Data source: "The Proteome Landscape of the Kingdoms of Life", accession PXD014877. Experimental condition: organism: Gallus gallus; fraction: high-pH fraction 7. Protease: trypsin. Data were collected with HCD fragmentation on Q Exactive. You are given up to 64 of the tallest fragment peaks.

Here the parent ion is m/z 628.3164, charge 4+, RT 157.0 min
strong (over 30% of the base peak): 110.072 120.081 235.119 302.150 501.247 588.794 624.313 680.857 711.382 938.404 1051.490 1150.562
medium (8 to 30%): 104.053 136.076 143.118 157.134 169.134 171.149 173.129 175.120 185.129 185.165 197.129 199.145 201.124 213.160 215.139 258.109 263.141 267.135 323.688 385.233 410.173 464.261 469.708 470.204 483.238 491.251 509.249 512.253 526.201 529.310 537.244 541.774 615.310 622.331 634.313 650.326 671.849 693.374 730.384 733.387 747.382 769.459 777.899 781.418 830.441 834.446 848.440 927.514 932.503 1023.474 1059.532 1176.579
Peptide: VC[+57.0215]EHPLSDIVIAGEAAHPLPHTF (prob. 0.90)
Mods: carbamidomethylation on C2 | Elemental formula: C113H172N30O33S | Calculated mass: 2509.2424 Da | Mass error: -2.3 ppm | Cleavages seen: 9 of 22 | Measured neutral mass: 2509.236 Da | Termini: one end was not made by the enzyme | Residues whose order the peaks leave open: V1-D8, G13-A16, P18-L19, P20-H21, T22-F23
Ion assignments: b8 938.404 | b9 1051.490 | imm(H) 110.072 | y12²⁺ 624.313 | b10 1150.562 | imm(F) 120.081 | y13²⁺ 680.857 | y6 711.382 | int HP 235.119 | y11²⁺ 588.794 | y4 501.247 | int IV-CO 185.165 | b8²⁺ 469.708 | y12-H2O²⁺ 615.310 | y13-H2O²⁺ 671.849 | y2 267.135 | y4-H2O 483.238 | int LS 201.124 | y6-H2O 693.374 | int IA-CO 157.134 | int LS-CO 173.129 | int AGE 258.109 | int IA 185.129 | y11 1176.579 | int IV 213.160 | y7-H2O 830.441 | y7 848.440 | y14²⁺ 730.384